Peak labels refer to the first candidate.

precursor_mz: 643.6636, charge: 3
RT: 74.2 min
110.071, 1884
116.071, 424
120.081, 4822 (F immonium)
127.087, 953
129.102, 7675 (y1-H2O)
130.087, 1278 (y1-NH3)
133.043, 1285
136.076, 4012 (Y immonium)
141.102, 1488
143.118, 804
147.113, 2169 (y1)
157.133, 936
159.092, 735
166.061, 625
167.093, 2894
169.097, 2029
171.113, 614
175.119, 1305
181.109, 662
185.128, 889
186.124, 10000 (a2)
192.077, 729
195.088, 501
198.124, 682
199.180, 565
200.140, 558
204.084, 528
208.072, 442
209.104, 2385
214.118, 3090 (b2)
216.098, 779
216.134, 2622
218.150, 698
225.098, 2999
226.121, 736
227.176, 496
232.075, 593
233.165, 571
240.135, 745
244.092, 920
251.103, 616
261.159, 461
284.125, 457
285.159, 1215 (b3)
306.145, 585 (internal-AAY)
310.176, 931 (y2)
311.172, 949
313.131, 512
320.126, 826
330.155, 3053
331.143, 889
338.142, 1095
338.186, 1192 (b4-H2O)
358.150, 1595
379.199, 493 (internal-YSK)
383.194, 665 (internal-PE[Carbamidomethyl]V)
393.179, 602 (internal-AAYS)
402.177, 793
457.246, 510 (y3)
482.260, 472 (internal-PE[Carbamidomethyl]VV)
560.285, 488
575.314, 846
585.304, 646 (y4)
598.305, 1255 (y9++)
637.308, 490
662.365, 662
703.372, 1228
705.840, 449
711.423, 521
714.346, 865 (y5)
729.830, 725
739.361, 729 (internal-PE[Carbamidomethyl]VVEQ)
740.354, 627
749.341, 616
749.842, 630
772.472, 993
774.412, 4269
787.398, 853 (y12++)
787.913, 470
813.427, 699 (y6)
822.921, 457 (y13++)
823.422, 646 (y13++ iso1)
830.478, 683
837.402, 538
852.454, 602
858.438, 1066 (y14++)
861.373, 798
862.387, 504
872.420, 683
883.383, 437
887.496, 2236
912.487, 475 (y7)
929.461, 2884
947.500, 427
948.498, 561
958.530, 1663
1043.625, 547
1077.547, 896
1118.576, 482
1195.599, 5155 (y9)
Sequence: NVAAYSKPE[Carbamidomethyl]VVEQFYK
Confidence: 0.75
Also possible: something unlisted, 0.25
Measured neutral mass: 1927.969 Da

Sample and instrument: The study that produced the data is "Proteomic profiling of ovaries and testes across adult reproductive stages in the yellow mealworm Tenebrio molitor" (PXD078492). Sample organism: Tenebrio molitor. Conditions of this sample: material: ovary; time: 1 days post-eclosion. The digesting enzyme was trypsin. Instrument = Q Exactive HF; fragmentation = HCD.